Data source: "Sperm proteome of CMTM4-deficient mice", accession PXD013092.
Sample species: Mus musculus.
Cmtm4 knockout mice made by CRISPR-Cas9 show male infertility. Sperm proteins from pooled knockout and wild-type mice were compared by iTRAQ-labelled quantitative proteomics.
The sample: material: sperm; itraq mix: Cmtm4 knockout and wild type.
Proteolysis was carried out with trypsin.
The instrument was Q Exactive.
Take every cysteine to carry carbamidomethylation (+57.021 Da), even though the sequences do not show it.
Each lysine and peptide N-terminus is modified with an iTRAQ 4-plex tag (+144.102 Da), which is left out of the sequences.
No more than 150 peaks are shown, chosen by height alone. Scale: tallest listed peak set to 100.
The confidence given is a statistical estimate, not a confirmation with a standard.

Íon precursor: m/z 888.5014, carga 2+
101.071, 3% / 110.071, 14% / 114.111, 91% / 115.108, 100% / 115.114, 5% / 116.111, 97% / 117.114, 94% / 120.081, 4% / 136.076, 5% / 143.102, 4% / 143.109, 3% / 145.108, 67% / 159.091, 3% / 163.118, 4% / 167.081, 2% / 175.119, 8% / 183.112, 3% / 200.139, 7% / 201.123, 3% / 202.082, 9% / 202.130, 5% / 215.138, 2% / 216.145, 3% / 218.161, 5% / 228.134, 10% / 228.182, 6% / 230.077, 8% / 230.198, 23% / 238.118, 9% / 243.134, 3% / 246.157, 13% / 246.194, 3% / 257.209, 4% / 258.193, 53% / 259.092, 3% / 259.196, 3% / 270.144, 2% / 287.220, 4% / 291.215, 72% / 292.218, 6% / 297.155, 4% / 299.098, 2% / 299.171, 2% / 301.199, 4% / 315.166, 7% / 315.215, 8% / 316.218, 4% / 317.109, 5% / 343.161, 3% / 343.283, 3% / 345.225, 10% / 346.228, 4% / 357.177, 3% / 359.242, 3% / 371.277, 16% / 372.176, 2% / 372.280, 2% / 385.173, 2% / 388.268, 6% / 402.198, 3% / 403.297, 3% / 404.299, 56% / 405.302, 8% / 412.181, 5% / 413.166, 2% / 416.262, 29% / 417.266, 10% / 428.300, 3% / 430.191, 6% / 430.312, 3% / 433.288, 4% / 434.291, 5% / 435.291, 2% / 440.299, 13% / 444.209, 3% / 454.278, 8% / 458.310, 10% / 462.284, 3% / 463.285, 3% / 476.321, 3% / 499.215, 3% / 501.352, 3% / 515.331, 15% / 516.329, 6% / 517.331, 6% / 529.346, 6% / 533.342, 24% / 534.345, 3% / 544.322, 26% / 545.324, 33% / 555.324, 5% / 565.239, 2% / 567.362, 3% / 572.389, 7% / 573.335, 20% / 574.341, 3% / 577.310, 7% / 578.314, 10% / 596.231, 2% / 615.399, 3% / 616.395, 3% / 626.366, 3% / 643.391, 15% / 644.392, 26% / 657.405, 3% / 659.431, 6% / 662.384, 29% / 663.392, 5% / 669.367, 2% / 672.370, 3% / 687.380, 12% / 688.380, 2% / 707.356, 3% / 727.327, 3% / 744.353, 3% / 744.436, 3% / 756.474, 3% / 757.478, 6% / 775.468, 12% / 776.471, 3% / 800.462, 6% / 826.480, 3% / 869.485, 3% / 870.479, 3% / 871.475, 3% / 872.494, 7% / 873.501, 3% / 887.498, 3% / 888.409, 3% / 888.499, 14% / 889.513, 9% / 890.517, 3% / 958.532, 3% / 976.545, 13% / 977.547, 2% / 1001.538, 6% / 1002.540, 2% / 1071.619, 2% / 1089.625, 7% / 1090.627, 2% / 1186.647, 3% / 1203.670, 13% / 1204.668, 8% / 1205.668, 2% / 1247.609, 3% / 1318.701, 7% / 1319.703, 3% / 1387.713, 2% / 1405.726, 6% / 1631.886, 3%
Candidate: IISN[Deamidated]NLSNIEELK [0.99]
Mods: deamidation on N4; Formula: C72[13C]6H134N18[15N]2O26; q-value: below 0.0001; Order not fixed by the main ion series: S7-N8
Peaks accounted for: 114.111 reporter, 115.108 reporter, 115.114 reporter, 116.111 reporter, 117.114 reporter, 145.108 whole tag, 183.112 internal IS-H2O, 200.139 internal NL-CO, 201.123 internal IS, 202.082 internal SN, 215.138 internal IE-CO, 228.134 internal NL, 230.077 internal N[Deamidated]N, 230.198 a1+, 243.134 internal IE, 258.193 b1+, 259.092 internal EE, 259.196 b1+ isotope, 291.215 y1+, 292.218 y1+ isotope, 297.155 internal NLS-H2O, 299.098 internal SN[Deamidated]N-H2O, 315.166 internal NLS, 317.109 internal SN[Deamidated]N, 343.161 internal N[Deamidated]NL, 343.283 a2+, 357.177 internal NIE, 371.277 b2+, 372.176 internal IEE, 372.280 b2+ isotope, 404.299 y2+, 405.302 y2+ isotope, 430.191 internal ISN[Deamidated]N, 430.312 a3+, 440.299 b3-H2O+, 444.209 internal SNIE, 458.310 b3+, 515.331 y3-H2O+, 533.342 y3+, 534.345 y3+ isotope, 555.324 b4-H2O+, 573.335 b4+, 574.341 b4+ isotope, 662.384 y4+, 663.392 y4+ isotope, 669.367 b5-H2O+, 687.380 b5+, 688.380 b5+ isotope, 775.468 y5+, 776.471 y5+ isotope, 800.462 b6+, 869.485 b7-H2O+, 888.499 p++, 958.532 y7-H2O+, 976.545 y7+, 977.547 y7+ isotope, 1001.538 b8+, 1002.540 b8+ isotope, 1071.619 y8-H2O+, 1089.625 y8+, 1090.627 y8+ isotope, 1186.647 y9-NH3+, 1203.670 y9+, 1204.668 y9+ isotope, 1205.668 y9+ 2nd isotope, 1318.701 y10+, 1319.703 y10+ isotope, 1387.713 y11-H2O+, 1405.726 y11+